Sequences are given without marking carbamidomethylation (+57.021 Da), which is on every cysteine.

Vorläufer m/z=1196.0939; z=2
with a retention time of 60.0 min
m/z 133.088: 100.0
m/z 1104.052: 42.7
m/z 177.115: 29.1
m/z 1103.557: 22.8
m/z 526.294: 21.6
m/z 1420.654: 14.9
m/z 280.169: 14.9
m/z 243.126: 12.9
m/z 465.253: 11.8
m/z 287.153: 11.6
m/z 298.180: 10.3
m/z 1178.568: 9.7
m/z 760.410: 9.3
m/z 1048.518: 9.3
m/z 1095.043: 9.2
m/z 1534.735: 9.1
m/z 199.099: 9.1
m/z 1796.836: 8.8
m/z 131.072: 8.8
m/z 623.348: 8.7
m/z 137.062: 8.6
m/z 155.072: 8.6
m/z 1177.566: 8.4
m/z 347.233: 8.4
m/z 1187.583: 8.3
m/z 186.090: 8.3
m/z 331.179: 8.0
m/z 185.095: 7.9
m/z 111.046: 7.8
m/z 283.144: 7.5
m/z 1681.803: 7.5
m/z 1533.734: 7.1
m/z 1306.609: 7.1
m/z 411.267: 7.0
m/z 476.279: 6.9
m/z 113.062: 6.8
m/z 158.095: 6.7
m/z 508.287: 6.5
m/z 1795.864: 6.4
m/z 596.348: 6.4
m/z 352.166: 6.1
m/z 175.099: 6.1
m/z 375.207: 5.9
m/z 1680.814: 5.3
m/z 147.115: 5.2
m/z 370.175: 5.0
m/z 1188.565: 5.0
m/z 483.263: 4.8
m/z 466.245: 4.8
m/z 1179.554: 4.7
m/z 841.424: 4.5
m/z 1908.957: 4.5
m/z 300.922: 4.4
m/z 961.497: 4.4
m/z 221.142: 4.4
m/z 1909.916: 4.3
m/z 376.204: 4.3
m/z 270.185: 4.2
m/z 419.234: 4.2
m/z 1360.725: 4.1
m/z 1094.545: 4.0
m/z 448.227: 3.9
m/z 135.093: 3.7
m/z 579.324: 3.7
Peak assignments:
mz,ion
147.115,y1
158.095,a2
186.090,b2
280.169,internal PSI-H2O
283.144,b3
298.180,internal PSI
347.233,y3
352.166,b4-H2O
370.175,b4
375.207,internal FLN
411.267,internal PSIL
465.253,b5-H2O
476.279,y4
483.263,b5
526.294,internal PSILD
579.324,b6-NH3
596.348,b6
623.348,y5
760.410,y6
841.424,b8-NH3
961.497,y8
1048.518,y9
1094.545,y19-H2O++
1095.043,y19-NH3++
1103.557,y19++
1104.052,y19++ isotope
1177.566,y10
1178.568,y10 isotope
1187.583,precursor-NH3++
1306.609,y11
1420.654,y12
1533.734,y13
1534.735,y13 isotope
1680.814,y14
1681.803,y14 isotope
Candidate: NAPSILDFLNEESSNHFETVK (near certain, 99%)
Monoisotopic mass: 2390.1390 Da
Bonds covered: 17 of 20
Protein: Histidine--tRNA ligase (hisS, A0AAW9JWI3)
Residues: 221-241
Taxon: Carnobacterium maltaromaticum
Order not shown by the fragments: N1-A2, S14-N15, T19-V20

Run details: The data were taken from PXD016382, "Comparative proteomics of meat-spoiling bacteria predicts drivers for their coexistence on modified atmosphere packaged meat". Sample details: material: bacterial cells; medium: meat simulation medium; time: exponential growth phase. The digesting enzyme was trypsin. MS instrument: Q Exactive HF-X | fragmentation: HCD.